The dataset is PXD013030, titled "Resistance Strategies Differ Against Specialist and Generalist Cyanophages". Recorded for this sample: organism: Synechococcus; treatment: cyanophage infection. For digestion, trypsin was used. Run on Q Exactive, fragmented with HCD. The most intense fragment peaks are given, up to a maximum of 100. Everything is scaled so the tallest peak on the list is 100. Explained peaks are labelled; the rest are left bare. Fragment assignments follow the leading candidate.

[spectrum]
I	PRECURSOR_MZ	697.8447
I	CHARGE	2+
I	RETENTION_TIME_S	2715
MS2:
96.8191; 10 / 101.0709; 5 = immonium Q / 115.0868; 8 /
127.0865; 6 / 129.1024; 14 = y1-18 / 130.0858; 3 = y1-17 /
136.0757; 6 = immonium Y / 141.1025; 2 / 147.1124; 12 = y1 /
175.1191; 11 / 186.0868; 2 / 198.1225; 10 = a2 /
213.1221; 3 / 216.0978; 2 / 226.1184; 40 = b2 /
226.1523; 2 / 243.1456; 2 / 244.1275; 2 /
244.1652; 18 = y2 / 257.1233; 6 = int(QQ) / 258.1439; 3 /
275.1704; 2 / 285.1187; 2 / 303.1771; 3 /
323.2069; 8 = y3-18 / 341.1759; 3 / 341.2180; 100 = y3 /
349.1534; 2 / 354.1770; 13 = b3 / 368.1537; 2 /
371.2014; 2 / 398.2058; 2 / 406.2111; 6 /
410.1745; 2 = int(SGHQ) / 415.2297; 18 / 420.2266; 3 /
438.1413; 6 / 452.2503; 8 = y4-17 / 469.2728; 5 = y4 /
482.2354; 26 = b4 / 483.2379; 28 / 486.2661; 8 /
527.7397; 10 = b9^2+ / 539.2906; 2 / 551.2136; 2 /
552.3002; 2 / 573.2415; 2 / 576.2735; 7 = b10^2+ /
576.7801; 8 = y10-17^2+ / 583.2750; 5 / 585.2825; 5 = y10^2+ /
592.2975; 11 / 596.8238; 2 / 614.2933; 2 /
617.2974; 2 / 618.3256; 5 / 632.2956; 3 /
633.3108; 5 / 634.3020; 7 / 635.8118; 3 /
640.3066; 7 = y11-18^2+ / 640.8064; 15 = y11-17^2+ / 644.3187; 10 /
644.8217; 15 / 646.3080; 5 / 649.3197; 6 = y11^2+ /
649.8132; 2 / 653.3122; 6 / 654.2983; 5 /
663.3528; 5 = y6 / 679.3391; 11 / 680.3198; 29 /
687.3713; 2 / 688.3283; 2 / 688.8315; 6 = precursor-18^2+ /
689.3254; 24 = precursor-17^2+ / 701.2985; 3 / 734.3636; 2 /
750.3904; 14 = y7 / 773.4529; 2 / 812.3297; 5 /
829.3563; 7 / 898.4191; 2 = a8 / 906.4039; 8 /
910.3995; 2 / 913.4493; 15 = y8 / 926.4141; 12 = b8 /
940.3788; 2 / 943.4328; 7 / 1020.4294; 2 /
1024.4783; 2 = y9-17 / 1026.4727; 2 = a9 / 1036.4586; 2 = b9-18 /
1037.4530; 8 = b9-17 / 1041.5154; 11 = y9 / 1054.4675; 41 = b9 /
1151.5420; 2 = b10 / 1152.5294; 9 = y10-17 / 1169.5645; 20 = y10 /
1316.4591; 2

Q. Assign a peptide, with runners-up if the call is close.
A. PQQQYSGHQPPK
Assignment confidence: secure
Alternatives: none in contention

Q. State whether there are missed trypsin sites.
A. Count: 0.